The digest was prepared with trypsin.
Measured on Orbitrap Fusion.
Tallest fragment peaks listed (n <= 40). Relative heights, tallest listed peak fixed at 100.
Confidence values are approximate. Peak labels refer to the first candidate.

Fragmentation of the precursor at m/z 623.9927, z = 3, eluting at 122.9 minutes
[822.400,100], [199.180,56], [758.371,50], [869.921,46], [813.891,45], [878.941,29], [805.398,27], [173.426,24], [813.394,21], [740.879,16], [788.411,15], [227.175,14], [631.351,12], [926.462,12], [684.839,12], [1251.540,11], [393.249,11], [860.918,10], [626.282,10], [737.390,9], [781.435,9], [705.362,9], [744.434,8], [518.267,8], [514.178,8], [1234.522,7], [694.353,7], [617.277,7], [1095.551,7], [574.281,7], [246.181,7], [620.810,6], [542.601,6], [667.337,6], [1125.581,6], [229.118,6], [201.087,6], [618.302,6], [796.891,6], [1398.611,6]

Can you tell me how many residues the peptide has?
Its length is 14 residues.

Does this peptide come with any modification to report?
No.

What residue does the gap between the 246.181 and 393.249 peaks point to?
Gap: 147.068 | Match: phenylalanine (F) | Residue mass: 147.068

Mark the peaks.
246.181 y_2 +VK | 393.249 y_3 +F | 694.353 y_5 +WD | 1125.581 y_8 +RFQ | 620.810 y_9++ +D | 684.839 y_10++ +Q | 758.371 y_11++ +F | 878.941 y_13++ +IQ | 227.175 b_2 +II | 813.394 y_12-H2O++ | 813.891 y_12-NH3++ | 199.180 a_2

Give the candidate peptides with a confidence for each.
IIQFQDRFQWDFVK
Confidence: 99%
Other candidates: none in contention

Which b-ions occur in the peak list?
b2.